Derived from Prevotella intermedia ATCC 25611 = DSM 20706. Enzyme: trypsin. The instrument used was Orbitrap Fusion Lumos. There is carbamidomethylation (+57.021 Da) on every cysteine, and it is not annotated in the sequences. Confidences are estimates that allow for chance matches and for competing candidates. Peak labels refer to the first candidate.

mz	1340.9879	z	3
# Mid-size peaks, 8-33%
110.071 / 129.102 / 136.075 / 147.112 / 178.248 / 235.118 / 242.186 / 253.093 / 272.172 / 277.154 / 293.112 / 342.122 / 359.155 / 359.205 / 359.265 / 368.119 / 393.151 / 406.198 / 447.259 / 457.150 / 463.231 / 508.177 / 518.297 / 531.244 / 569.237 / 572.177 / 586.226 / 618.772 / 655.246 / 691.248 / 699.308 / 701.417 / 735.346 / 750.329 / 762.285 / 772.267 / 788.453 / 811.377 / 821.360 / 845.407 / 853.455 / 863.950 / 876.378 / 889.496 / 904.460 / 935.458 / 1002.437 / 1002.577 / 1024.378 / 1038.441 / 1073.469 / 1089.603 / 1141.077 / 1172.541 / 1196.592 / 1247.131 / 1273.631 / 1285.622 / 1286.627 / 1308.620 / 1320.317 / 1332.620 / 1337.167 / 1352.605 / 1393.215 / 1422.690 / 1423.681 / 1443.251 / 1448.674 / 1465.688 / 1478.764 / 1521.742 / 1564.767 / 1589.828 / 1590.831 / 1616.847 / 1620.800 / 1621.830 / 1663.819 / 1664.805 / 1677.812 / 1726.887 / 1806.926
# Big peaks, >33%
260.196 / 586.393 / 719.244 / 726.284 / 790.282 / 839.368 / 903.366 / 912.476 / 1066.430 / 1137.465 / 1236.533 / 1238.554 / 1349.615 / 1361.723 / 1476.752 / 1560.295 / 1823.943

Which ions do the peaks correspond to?
110.071  immonium H
129.102  y1-H2O
136.075  immonium Y
147.112  y1
235.118  internal PH
242.186  y2-H2O
253.093  internal HD
260.196  y2
277.154  internal IY
293.112  internal YE
342.122  b3
359.155  internal TEQ
359.265  y3
368.119  internal HDD
393.151  b4-CH4SO
406.198  internal LYE
447.259  internal IYAV
457.150  b4
463.231  internal PHLD
508.177  b5-CH4SO
569.237  b10(2+)
572.177  b5
586.393  y5
618.772  b11(2+)
655.246  b6-CH4SO
691.248  a6
701.417  y6
719.244  b6
726.284  b7-CH4SO
762.285  a7
772.267  b7-H2O
788.453  y7
790.282  b7
821.360  b14(2+)
839.368  b8-CH4SO
863.950  y16(2+)
889.496  y8
903.366  b8
912.476  y17(2+)
1002.577  y9
1066.430  b9
1073.469  b10-CH4SO
1089.603  y10
1137.465  b10
1141.077  y21(2+)
1172.541  b11-CH4SO
1236.533  b11
1285.622  b12-CH4SO
1286.627  b12-CH4SO 13C
1349.615  b12
1361.723  y13
1393.215  y25(2+)
1448.674  b13-CH4SO
1476.752  y14
1589.828  y15
1590.831  y15 13C
1726.887  y16
1806.926  y17-NH3
1823.943  y17

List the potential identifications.
GM(ox)HDDFAIYAVLYEVTEQVPHLDGTNSLTSDNIVLK, probability 0.99

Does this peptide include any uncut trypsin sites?
Zero missed sites.